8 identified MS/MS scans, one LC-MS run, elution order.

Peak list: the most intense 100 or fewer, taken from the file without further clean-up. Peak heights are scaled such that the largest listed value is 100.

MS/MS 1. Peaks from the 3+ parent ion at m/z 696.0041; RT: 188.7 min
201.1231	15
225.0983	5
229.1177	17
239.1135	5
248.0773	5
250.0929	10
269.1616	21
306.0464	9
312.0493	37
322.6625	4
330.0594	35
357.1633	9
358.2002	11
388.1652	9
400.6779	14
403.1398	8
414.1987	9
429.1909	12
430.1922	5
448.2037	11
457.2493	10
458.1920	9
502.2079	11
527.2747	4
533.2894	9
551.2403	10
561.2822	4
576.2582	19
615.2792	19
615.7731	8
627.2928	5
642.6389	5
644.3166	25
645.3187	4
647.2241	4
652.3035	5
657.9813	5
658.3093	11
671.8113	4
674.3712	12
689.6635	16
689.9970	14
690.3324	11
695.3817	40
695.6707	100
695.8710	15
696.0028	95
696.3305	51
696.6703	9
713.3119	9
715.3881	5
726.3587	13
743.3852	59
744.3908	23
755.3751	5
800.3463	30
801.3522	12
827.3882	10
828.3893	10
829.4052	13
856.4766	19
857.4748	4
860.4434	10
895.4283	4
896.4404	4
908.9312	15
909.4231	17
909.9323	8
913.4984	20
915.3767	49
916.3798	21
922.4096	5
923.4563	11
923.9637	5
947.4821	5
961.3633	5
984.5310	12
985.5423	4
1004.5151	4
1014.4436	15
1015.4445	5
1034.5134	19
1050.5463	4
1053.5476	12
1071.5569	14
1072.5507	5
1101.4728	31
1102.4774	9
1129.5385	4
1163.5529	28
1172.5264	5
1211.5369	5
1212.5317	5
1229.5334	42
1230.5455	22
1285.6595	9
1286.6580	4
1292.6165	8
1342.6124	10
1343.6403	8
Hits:
#1 KLNC[Carbamidomethyl]QVIGASVDSHFC[Carbamidomethyl]HL via the M+1 peak | fairly high
Modified residues: carbamidomethylation on C4 and carbamidomethylation on C16
Molecular formula: C89H141N27O27S2
Bond coverage: 13 of 17
Taxon: Homo sapiens
Fragment annotation: 269.1616 [y2]; 429.1909 [y3]; 576.2582 [y4]; 713.3119 [y5]; 357.1633 [y5^2+]; 800.3463 [y6]; 400.6779 [y6^2+]; 915.3767 [y7]; 458.1920 [y7^2+]; 1014.4436 [y8]; 1101.4728 [y9]; 551.2403 [y9^2+]; 1172.5264 [y10]; 1229.5334 [y11]; 615.2792 [y11^2+]; 1342.6124 [y12]; 671.8113 [y12^2+]; 922.4096 [y16^2+]; 644.3166 [b5]; 322.6625 [b5^2+]; 743.3852 [b6]; 856.4766 [b7]; 913.4984 [b8]; 457.2493 [b8^2+]; 984.5310 [b9]; 1071.5569 [b10]; 1285.6595 [b12]; 755.3751 [b14^2+]; 908.9312 [b16^2+]; 1211.5369 [y11-H2O]; 627.2928 [b5-NH3]; 726.3587 [b6-NH3]; 1053.5476 [b10-H2O]; 527.2747 [b10-H2O^2+]; 715.3881 [a6]; 689.6635 [parent-H2O^3+]; 695.6707 [parent^3+]; 225.0983 [SH internal]; 388.1652 [LNC[Carbamidomethyl] internal]; 403.1398 [NC[Carbamidomethyl]Q internal]; 502.2079 [NC[Carbamidomethyl]QV internal]; 430.1922 [y3 isotope]; 645.3187 [b5 isotope]; 689.9970 [parent-H2O^3+ isotope]; 690.3324 [parent-H2O^3+ 2nd isotope]; 696.0028 [parent^3+ isotope]; 744.3908 [b6 isotope]; 801.3522 [y6 isotope]; 857.4748 [b7 isotope]; 916.3798 [y7 isotope]; 985.5423 [b9 isotope]; 1015.4445 [y8 isotope]; 1102.4774 [y9 isotope]; 1212.5317 [y11-H2O isotope]; 1230.5455 [y11 isotope]; 1286.6580 [b12 isotope]

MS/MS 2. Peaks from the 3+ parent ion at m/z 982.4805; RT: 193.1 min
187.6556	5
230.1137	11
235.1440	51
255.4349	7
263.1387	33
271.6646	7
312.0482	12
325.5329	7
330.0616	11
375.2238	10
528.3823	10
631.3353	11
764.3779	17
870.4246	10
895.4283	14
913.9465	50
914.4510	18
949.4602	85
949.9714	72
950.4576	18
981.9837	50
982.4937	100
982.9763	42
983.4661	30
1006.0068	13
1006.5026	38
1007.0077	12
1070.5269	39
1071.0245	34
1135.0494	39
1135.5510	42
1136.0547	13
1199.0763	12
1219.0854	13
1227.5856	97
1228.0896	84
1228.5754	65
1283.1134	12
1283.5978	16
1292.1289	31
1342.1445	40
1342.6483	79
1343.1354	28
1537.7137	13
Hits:
#1 YVTQGQEEIASSGTSYLNRTEAANVEK | fairly high
Modified residues: none
Molecular formula: C124H197N35O48
Bond coverage: 11 of 26
Taxon: Homo sapiens
Fragment annotation: 375.2238 [y3]; 631.3353 [y6]; 870.4246 [y16^2+]; 913.9465 [y17^2+]; 949.4602 [y18^2+]; 1006.0068 [y19^2+]; 1070.5269 [y20^2+]; 1135.0494 [y21^2+]; 1199.0763 [y22^2+]; 1227.5856 [y23^2+]; 1342.1445 [y25^2+]; 263.1387 [b2]; 1219.0854 [y23-NH3^2+]; 1283.1134 [y24-NH3^2+]; 235.1440 [a2]; 230.1137 [TQ internal]; 914.4510 [y17^2+ isotope]; 1071.0245 [y20^2+ isotope]; 1135.5510 [y21^2+ isotope]; 1136.0547 [y21^2+ 2nd isotope]; 1228.0896 [y23^2+ isotope]; 1342.6483 [y25^2+ isotope]

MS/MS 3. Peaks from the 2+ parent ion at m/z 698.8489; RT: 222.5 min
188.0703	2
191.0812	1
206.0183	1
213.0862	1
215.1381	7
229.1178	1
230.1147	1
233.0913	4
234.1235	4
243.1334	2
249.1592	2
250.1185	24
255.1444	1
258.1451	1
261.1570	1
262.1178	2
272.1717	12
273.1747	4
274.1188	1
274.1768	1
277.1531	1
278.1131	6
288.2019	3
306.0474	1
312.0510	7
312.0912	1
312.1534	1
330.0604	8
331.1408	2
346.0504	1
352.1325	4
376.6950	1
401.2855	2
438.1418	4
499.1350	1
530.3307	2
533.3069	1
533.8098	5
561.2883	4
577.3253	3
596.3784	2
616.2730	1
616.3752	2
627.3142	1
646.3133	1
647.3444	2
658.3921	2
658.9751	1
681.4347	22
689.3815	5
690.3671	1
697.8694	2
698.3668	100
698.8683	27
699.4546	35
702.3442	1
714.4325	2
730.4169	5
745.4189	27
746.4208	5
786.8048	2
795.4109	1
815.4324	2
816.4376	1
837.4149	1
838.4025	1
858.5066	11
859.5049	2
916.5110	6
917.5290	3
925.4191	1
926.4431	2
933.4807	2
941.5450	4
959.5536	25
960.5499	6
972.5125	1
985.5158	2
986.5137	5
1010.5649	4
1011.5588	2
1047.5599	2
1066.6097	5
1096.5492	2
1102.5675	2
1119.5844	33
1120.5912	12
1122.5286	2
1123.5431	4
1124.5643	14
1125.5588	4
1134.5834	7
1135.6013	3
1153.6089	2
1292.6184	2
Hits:
#1 NYC[Carbamidomethyl]TLSQEILR | high
Modified residues: carbamidomethylation on C3
Molecular formula: C59H97N17O20S
Bond coverage: 8 of 10
Taxon: Homo sapiens
Fragment annotation: 288.2019 [y2]; 401.2855 [y3]; 530.3307 [y4]; 658.3921 [y5]; 745.4189 [y6]; 858.5066 [y7]; 959.5536 [y8]; 1119.5844 [y9]; 278.1131 [b2]; 438.1418 [b3]; 941.5450 [y8-H2O]; 1102.5675 [y9-NH3]; 250.1185 [a2]; 215.1381 [TL internal]; 243.1334 [EI internal]; 746.4208 [y6 isotope]; 859.5049 [y7 isotope]; 960.5499 [y8 isotope]; 1120.5912 [y9 isotope]

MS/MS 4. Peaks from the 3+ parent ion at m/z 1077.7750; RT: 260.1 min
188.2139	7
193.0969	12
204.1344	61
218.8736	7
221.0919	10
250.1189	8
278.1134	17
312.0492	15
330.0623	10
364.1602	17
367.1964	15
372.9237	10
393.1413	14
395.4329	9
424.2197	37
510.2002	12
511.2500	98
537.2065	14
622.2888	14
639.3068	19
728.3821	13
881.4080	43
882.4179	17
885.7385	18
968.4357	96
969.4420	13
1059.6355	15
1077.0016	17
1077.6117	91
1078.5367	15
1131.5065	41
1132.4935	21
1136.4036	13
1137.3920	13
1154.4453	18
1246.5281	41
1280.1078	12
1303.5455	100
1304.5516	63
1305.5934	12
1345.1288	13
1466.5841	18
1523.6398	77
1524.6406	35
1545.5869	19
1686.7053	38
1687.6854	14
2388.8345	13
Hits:
#1 GGYGGYDYTGYNNYYGYGDYSNQQSGYGK | high
Modified residues: none
Molecular formula: C145H183N35O51
Bond coverage: 14 of 28
Taxon: Homo sapiens
Fragment annotation: 204.1344 [y2]; 367.1964 [y3]; 424.2197 [y4]; 511.2500 [y5]; 639.3068 [y6]; 881.4080 [y8]; 968.4357 [y9]; 1131.5065 [y10]; 1246.5281 [y11]; 1303.5455 [y12]; 1523.6398 [y14]; 1686.7053 [y15]; 278.1134 [b3]; 1154.4453 [b11]; 1545.5869 [b14]; 622.2888 [y6-NH3]; 537.2065 [b6-H2O]; 250.1189 [a3]; 193.0969 [GY-CO internal]; 221.0919 [GY internal]; 393.1413 [GGYD internal]; 882.4179 [y8 isotope]; 969.4420 [y9 isotope]; 1304.5516 [y12 isotope]; 1524.6406 [y14 isotope]

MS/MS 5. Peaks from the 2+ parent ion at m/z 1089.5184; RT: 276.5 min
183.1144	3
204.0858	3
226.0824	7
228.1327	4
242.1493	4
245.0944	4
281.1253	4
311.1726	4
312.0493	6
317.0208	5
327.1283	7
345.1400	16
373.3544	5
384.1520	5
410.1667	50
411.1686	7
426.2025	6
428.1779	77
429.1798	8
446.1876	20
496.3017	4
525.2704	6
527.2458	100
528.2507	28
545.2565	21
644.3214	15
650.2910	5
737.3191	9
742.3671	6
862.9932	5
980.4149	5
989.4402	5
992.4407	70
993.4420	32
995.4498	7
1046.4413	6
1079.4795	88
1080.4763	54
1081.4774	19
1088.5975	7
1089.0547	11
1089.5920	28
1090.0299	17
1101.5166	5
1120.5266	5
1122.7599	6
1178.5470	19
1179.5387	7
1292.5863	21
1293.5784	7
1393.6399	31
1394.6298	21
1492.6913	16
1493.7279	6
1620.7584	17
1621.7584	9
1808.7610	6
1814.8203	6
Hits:
#1 GGTEVIQVTNVSPSASSEQMR via the M+1 peak | fairly high
Modified residues: none
Molecular formula: C88H149N27O35S
Bond coverage: 10 of 20
Taxon: Homo sapiens
Fragment annotation: 650.2910 [y5]; 737.3191 [y6]; 992.4407 [y9]; 1079.4795 [y10]; 1178.5470 [y11]; 1292.5863 [y12]; 1393.6399 [y13]; 1492.6913 [y14]; 1620.7584 [y15]; 345.1400 [b4]; 545.2565 [y4-H2O]; 327.1283 [b4-H2O]; 426.2025 [b5-H2O]; 228.1327 [QV internal]; 242.1493 [IQ internal]; 993.4420 [y9 isotope]; 1080.4763 [y10 isotope]; 1081.4774 [y10 2nd isotope]; 1293.5784 [y12 isotope]; 1621.7584 [y15 isotope]

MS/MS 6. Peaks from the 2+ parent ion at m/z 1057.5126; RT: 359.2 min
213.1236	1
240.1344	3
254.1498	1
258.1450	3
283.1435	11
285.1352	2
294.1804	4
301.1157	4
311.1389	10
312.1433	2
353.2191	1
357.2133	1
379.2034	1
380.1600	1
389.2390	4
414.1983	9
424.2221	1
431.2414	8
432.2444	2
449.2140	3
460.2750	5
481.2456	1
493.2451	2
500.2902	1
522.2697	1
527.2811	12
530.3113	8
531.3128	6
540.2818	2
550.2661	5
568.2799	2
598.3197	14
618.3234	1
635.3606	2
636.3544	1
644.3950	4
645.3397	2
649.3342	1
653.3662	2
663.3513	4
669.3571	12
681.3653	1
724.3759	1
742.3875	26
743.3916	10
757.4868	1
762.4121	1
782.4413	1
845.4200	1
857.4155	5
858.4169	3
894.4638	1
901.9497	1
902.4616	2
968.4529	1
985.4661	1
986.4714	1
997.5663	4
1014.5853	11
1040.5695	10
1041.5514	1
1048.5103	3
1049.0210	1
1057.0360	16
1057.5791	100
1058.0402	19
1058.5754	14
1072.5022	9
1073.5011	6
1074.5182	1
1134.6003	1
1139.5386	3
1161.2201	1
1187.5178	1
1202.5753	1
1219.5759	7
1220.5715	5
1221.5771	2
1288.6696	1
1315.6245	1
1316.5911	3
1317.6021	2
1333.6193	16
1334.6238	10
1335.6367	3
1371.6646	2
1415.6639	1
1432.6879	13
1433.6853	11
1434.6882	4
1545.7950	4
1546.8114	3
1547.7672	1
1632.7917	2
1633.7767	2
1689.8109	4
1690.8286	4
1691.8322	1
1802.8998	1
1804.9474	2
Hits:
#1 YFLGSIVNFSQDPDVHFK via the M+1 peak | fairly high
Modified residues: none
Molecular formula: C100H141N23O28
Bond coverage: 15 of 17
Taxon: Homo sapiens
Fragment annotation: 294.1804 [y2]; 431.2414 [y3]; 530.3113 [y4]; 645.3397 [y5]; 742.3875 [y6]; 857.4155 [y7]; 985.4661 [y8]; 1072.5022 [y9]; 1219.5759 [y10]; 1333.6193 [y11]; 1432.6879 [y12]; 1545.7950 [y13]; 1632.7917 [y14]; 1689.8109 [y15]; 845.4200 [y15^2+]; 1802.8998 [y16]; 901.9497 [y16^2+]; 311.1389 [b2]; 424.2221 [b3]; 481.2456 [b4]; 568.2799 [b5]; 681.3653 [b6]; 894.4638 [b8]; 1041.5514 [b9]; 1371.6646 [b12]; 724.3759 [y6-H2O]; 968.4529 [y8-NH3]; 1315.6245 [y11-H2O]; 1316.5911 [y11-NH3]; 1415.6639 [y12-NH3]; 550.2661 [b5-H2O]; 663.3513 [b6-H2O]; 762.4121 [b7-H2O]; 283.1435 [a2]; 540.2818 [a5]; 653.3662 [a6]; 1048.5103 [parent-NH3^2+]; 240.1344 [LGS-H2O internal]; 258.1450 [LGS internal]; 285.1352 [HF internal]; 357.2133 [GSIV internal]; 449.2140 [PDVH internal]; 312.1433 [b2 isotope]; 432.2444 [y3 isotope]; 531.3128 [y4 isotope]; 743.3916 [y6 isotope]; 858.4169 [y7 isotope]; 986.4714 [y8 isotope]; 1049.0210 [parent-NH3^2+ isotope]; 1073.5011 [y9 isotope]; 1220.5715 [y10 isotope]; 1221.5771 [y10 2nd isotope]; 1317.6021 [y11-NH3 isotope]; 1334.6238 [y11 isotope]; 1335.6367 [y11 2nd isotope]; 1433.6853 [y12 isotope]; 1434.6882 [y12 2nd isotope]; 1546.8114 [y13 isotope]; 1690.8286 [y15 isotope]; 1691.8322 [y15 2nd isotope]

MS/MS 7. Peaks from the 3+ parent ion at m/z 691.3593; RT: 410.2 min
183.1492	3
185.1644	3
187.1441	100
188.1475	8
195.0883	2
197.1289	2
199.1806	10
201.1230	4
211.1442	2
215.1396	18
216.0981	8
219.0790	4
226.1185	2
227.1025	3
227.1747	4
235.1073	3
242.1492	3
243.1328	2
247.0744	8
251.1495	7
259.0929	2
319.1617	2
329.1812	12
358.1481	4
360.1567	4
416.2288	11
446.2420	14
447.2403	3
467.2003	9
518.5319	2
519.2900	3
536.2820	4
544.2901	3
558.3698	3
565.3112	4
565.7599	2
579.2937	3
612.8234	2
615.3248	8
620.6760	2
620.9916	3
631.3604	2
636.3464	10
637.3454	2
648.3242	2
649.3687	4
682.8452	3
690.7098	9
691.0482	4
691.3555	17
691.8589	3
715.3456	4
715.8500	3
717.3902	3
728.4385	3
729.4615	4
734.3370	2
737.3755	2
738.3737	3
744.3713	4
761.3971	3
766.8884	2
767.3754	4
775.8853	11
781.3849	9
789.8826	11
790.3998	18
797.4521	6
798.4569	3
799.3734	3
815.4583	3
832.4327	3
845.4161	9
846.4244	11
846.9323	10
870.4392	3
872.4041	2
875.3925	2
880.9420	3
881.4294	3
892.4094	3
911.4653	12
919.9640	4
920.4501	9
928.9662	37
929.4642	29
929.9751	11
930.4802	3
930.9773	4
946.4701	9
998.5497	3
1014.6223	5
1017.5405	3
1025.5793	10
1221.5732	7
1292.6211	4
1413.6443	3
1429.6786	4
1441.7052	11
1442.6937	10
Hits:
#1 TISQLVHAFQTTEAQHLF via the M+1 peak | fairly high
Modified residues: none
Molecular formula: C94H143N25O28
Bond coverage: 10 of 17
Taxon: Homo sapiens
Fragment annotation: 416.2288 [y3]; 544.2901 [y4]; 615.3248 [y5]; 744.3713 [y6]; 845.4161 [y7]; 946.4701 [y8]; 1221.5732 [y10]; 1292.6211 [y11]; 1429.6786 [y12]; 715.3456 [y12^2+]; 928.9662 [y16^2+]; 215.1396 [b2]; 919.9640 [y16-H2O^2+]; 920.4501 [y16-NH3^2+]; 197.1289 [b2-H2O]; 187.1441 [a2]; 329.1812 [ISQ internal]; 188.1475 [a2 isotope]; 715.8500 [y12^2+ isotope]; 846.4244 [y7 isotope]; 929.4642 [y16^2+ isotope]

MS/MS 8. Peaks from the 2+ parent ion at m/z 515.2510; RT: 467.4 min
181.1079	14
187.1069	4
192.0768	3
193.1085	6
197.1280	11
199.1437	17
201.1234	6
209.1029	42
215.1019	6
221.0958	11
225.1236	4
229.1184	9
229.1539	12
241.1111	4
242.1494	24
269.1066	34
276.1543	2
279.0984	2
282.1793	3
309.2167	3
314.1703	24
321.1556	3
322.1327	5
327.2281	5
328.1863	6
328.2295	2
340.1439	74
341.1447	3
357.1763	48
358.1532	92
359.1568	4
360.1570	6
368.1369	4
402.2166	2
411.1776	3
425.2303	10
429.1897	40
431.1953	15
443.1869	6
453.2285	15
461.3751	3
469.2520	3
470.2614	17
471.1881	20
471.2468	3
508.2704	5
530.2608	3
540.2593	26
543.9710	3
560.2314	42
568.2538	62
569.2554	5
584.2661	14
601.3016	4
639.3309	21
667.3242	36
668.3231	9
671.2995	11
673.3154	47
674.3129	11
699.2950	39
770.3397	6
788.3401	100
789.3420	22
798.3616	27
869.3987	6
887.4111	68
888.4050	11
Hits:
#1 [Carbamyl]-VVDLMAHMA | high
Modified residues: carbamylation on the N-terminus
Molecular formula: C43H72N12O13S2
Bond coverage: 7 of 8
Taxon: Homo sapiens
Fragment annotation: 221.0958 [y2]; 358.1532 [y3]; 429.1897 [y4]; 215.1019 [y4^2+]; 560.2314 [y5]; 673.3154 [y6]; 788.3401 [y7]; 887.4111 [y8]; 242.1494 [b2]; 357.1763 [b3]; 470.2614 [b4]; 601.3016 [b5]; 340.1439 [y3-H2O]; 411.1776 [y4-H2O]; 770.3397 [y7-H2O]; 869.3987 [y8-H2O]; 181.1079 [AH-CO internal]; 201.1234 [DL-CO internal]; 209.1029 [AH internal]; 229.1184 [DL internal]; 241.1111 [HM-CO internal]; 269.1066 [HM internal]; 328.1863 [VDL internal]; 360.1570 [DLM internal]; 431.1953 [DLMA internal]; 453.2285 [LMAH internal]; 341.1447 [y3-H2O isotope]; 359.1568 [y3 isotope]; 674.3129 [y6 isotope]; 789.3420 [y7 isotope]

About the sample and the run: organism=Homo sapiens. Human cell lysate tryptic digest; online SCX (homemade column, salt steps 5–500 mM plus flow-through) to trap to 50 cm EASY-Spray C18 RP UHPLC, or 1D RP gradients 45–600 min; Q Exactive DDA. Sample details: material: cell lysate tryptic digest; method: 1D RP UHPLC-MS/MS, 600 min gradient. The fragments were produced by HCD.